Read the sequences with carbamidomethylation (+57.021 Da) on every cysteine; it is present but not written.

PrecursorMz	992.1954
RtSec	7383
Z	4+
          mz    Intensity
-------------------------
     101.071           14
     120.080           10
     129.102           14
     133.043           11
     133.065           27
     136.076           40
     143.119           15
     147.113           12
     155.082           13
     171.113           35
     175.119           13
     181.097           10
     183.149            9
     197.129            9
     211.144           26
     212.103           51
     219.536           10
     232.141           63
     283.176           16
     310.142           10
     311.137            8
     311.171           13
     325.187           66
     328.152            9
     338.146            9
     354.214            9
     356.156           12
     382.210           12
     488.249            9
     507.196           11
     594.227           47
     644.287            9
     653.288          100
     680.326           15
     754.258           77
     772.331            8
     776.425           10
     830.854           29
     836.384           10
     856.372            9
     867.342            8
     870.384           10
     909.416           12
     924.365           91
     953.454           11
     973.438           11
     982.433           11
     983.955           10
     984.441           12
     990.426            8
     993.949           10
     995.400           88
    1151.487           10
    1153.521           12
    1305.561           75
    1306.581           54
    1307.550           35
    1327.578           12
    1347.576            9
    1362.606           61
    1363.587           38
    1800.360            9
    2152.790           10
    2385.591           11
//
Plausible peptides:
- GLAPLHWADDDGN[+0.9840]PTEQYPLNPNGSPGGVAGICSCDGR (40%)
- GLAPLHWADDDGNPTEQYPLN[+0.9840]PNGSPGGVAGICSCDGR (25%)
- GLAPLHWADDDGNPTEQ[+0.9840]YPLNPNGSPGGVAGICSCDGR (15%)
- GLAPLHWADDDGNPTEQYPLNPNGSPGGVAGICSCDGR at M+1 (5%)
- anything else (15%)
Protein: Phosphoribosylformylglycinamidine synthase (PFAS, O15067); Taxon: Homo sapiens; Measured neutral mass: 3964.752 Da
Annotation (top candidate):
immonium Q 101.071
immonium C(cam) 133.043
immonium Y 136.076
a2+ 143.119
internal PG 155.082
b2+ 171.113
y1+ 175.119
internal PL-CO 183.149
internal PL 211.144
internal NP 212.103
y2+ 232.141
internal PTE-H2O 310.142
internal PGGV 311.171
internal PLN 325.187
internal PTE 328.152
internal PNGS 356.156
internal PGGVA 382.210
internal YPLN 488.249
y4+ 507.196
y5+ 594.227
y13-H2O++ 644.287
y13++ 653.288
y6+ 754.258
y17++ 830.854
y7+ 867.342
y8+ 924.365
b18-H2O++ 982.433
y20-NH3++ 984.441
y9+ 995.400
y11+ 1151.487
b21++ 1153.521
y13+ 1305.561
b13+ 1363.587

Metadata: Source species: Homo sapiens. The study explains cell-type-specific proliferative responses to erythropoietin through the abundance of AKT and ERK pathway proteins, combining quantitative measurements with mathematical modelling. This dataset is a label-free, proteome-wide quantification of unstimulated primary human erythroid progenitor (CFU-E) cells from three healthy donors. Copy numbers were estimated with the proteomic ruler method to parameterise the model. Recorded for this sample: strain: primary erythroid progenitor (CFU-E) cells; material: whole cell lysate; clinical group: healthy donor; treatment: unstimulated, growth factor deprived; method: label-free LC-MS/MS, Q Exactive. Enzymatic digestion was performed using trypsin. MS2 fragmentation method: HCD.